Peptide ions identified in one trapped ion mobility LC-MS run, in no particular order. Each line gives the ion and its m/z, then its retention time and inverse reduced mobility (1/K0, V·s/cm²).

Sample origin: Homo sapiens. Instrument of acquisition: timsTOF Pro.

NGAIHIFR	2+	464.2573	31.9	0.824
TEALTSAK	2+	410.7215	9.4	0.765
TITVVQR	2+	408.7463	24.8	0.768
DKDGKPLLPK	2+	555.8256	18.7	0.881
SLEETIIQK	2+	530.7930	41.9	0.877
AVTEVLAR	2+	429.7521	31.9	0.796
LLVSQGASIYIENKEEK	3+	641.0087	50.1	0.941
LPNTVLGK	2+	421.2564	34.8	0.778
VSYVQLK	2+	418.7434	33.9	0.795
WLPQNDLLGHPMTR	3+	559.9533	59.3	0.878
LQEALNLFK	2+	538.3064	61.4	0.883
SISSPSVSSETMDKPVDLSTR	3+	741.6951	49.8	0.922
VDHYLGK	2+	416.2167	12.7	0.800
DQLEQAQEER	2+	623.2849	23.9	0.895
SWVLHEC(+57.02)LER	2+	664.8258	49.6	0.977
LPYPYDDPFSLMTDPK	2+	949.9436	89.2	1.147
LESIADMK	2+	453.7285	37.2	0.809
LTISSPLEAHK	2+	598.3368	42.1	0.966
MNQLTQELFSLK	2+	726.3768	76.9	1.041
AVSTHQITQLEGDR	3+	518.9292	34.8	0.813
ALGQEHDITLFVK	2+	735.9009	55.6	1.051
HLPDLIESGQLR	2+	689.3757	53.1	0.983